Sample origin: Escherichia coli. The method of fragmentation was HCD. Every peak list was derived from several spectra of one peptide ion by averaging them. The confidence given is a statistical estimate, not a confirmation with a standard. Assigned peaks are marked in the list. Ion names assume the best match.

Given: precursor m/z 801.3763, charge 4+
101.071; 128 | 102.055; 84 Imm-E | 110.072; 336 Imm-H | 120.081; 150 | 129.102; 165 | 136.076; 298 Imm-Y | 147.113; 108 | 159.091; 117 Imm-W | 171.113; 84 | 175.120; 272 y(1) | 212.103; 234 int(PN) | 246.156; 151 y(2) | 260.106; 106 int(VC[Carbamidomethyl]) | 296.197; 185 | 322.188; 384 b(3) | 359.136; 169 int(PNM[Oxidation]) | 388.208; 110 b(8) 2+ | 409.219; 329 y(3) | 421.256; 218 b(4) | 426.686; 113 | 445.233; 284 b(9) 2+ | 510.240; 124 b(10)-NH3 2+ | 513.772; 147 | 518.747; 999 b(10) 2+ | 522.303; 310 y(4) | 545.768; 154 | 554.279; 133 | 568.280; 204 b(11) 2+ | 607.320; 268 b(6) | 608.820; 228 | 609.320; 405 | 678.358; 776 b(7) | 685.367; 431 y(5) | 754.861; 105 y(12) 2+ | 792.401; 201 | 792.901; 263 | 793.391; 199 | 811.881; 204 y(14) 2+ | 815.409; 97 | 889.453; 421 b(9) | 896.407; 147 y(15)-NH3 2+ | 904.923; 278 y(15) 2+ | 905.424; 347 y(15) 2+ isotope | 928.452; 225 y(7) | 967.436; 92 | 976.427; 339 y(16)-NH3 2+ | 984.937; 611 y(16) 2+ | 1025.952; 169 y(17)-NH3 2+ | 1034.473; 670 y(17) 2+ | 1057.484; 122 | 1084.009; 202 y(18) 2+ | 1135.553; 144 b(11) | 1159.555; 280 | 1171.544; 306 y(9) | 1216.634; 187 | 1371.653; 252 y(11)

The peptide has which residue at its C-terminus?
Arginine, R.

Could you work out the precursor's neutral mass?
Taking the proton mass 1.00728 off the m/z and then multiplying by 4 gives 3201.476 Da.

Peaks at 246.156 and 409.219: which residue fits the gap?
The step is 163.063; tyrosine (Y) has residue mass 163.063 and matches it.

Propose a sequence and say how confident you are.
ALHVGEAPNM[Oxidation]VVC[Carbamidomethyl]WGGHSINENEYLYAR
Assignment confidence: 99%

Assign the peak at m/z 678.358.
m/z 678.358 is assigned as b(7), that is, the first 7 residues (ALHVGEA), charge 1+.